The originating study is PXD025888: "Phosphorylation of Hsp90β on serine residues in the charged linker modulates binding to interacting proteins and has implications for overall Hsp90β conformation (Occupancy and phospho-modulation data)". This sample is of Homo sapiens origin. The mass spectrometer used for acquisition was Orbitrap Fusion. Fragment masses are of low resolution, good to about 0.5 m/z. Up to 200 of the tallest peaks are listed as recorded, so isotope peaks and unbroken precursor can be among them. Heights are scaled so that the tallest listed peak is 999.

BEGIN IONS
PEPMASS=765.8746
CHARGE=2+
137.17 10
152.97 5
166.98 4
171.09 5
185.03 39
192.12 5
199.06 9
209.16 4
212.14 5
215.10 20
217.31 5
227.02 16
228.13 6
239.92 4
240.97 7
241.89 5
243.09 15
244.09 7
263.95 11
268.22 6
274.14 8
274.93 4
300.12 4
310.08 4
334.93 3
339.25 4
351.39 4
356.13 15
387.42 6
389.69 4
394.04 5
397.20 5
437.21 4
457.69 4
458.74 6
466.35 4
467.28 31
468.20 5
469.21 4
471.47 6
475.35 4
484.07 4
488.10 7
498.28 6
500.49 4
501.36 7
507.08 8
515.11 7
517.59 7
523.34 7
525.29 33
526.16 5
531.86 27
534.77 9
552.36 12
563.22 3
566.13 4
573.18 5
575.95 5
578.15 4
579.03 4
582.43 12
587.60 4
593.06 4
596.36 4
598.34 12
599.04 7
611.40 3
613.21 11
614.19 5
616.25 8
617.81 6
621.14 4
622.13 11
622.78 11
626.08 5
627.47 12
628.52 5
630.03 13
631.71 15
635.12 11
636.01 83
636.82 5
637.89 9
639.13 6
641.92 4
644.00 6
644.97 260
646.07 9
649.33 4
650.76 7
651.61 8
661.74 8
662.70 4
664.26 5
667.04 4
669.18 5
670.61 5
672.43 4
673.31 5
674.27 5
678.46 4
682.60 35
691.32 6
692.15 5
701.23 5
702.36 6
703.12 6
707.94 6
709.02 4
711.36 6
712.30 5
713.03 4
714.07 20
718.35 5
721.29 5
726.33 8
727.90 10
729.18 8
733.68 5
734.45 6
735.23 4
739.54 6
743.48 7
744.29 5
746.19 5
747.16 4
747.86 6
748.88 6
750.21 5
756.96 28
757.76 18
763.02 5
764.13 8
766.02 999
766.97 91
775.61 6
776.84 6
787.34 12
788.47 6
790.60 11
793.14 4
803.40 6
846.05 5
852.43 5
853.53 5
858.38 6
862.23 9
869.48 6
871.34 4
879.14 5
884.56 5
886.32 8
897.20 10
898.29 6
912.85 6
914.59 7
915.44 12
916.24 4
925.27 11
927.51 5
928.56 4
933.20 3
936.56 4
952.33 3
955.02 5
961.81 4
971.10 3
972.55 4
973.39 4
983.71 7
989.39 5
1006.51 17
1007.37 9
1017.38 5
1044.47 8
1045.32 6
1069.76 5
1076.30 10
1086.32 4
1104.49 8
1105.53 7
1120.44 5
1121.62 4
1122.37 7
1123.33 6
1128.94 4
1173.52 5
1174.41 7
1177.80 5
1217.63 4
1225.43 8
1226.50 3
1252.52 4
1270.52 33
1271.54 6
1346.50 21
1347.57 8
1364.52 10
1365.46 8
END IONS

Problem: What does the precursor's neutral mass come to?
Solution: Using (m/z − 1.00728) × 2, the mass is 1529.735 Da.

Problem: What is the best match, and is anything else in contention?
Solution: LEPEEQNR[+10.0083]PNER[+10.0083], probability 99%

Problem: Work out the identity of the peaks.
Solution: 185.03 -> y1; 525.29 -> y4; 691.32 -> y5; 467.28 -> y7^2; 531.86 -> y8^2; 644.97 -> y10^2; 243.09 -> b2; 598.34 -> b5; 726.33 -> b6; 1006.51 -> b8; 1346.50 -> b11; 915.44 -> y7-H2O; 1044.47 -> y8-H2O; 1270.52 -> y10-H2O; 636.01 -> y10-H2O^2; 989.39 -> b8-NH3; 215.10 -> a2; 756.96 -> precursor-H2O^2; 526.16 -> y4 M+1; 1007.37 -> b8 M+1; 1045.32 -> y8-H2O M+1; 1271.54 -> y10-H2O M+1; 1347.57 -> b11 M+1

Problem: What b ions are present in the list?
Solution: b2, b5, b6, b8 and b11.

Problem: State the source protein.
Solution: Histone-lysine N-methyltransferase NSD3 (NSD3, Q9BZ95), residues 219 to 230.